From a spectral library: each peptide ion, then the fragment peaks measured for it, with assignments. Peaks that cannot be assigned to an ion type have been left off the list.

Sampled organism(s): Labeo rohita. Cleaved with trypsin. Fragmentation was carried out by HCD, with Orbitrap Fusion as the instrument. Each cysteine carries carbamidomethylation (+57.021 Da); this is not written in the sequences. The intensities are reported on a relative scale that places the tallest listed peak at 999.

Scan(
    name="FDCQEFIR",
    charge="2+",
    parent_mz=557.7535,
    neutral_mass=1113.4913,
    mz=np.array([101.070, 102.054, 120.080, 133.042, 175.118, 235.106, 249.121, 263.101, 276.062, 277.116, 288.201, 289.096, 390.202, 417.696, 418.193, 423.131, 426.702, 435.268, 546.302, 564.310, 675.339, 692.367, 834.389, 835.374, 852.397, 949.417, 950.404, 967.422]),
    ab=np.array([37, 40, 999, 177, 262, 224, 36, 147, 33, 32, 98, 74, 55, 47, 63, 75, 89, 191, 37, 281, 114, 295, 48, 76, 512, 37, 51, 493]),
    assignment=["immonium Q", "immonium E", "immonium F", "immonium C(cam)", "y1+", "a2+", "EF-CO internal", "b2+", "DC internal", "EF internal", "y2+", "CQ internal", "EFI internal", "y6-H2O++", "y6-NH3++", "b3+", "y6++", "y3+", "y4-H2O+", "y4+", "y5-NH3+", "y5+", "y6-H2O+", "y6-NH3+", "y6+", "y7-H2O+", "y7-NH3+", "y7+"]
)
Conf.: 99%

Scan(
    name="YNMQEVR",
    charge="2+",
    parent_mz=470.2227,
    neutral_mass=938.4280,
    mz=np.array([101.070, 102.054, 104.052, 136.074, 158.091, 175.117, 201.123, 229.116, 250.117, 261.085, 274.185, 278.112, 403.226, 409.150, 514.257, 531.284, 662.324, 759.340, 776.365]),
    ab=np.array([28, 52, 24, 999, 42, 269, 31, 21, 39, 89, 161, 170, 98, 29, 49, 179, 378, 95, 244]),
    assignment=["immonium Q", "immonium E", "immonium M", "immonium Y", "y1-NH3+", "y1+", "EV-CO internal", "EV internal", "a2+", "b2-NH3+", "y2+", "b2+", "y3+", "b3+", "y4-NH3+", "y4+", "y5+", "y6-NH3+", "y6+"]
)
Conf.: 99%

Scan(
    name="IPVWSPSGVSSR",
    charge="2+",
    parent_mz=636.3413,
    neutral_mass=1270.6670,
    mz=np.array([159.090, 169.132, 175.117, 183.148, 197.127, 211.142, 310.210, 345.179, 349.179, 383.206, 448.252, 468.292, 470.237, 496.286, 579.794, 583.324, 672.324, 689.353, 776.384, 962.461, 1061.528, 1158.586]),
    ab=np.array([110, 331, 79, 160, 284, 300, 164, 74, 39, 132, 50, 93, 117, 62, 300, 47, 41, 665, 675, 999, 406, 138]),
    assignment=["immonium W", "PV-CO internal", "y1+", "a2+", "PV internal", "b2+", "b3+", "y7++", "y3+", "PVW internal", "y4+", "a4+", "PVWS internal", "b4+", "y11++", "b5+", "y7-NH3+", "y7+", "y8+", "y9+", "y10+", "y11+"]
)
Conf.: 99%

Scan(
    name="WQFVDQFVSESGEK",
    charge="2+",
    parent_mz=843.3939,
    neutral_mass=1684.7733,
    mz=np.array([101.070, 120.080, 129.101, 130.085, 147.111, 159.091, 298.116, 315.143, 391.161, 420.204, 462.216, 636.278, 735.351, 882.409, 993.446, 1010.479, 1125.492, 1224.567, 1371.628]),
    ab=np.array([143, 421, 295, 124, 187, 999, 685, 808, 97, 339, 205, 533, 331, 266, 152, 222, 667, 410, 988]),
    assignment=["immonium Q", "immonium F", "y1-H2O+", "y1-NH3+", "y1+", "immonium W", "b2-NH3+", "b2+", "DQF internal", "y4+", "b3+", "y6+", "y7+", "y8+", "y9-NH3+", "y9+", "y10+", "y11+", "y12+"]
)
Conf.: 99%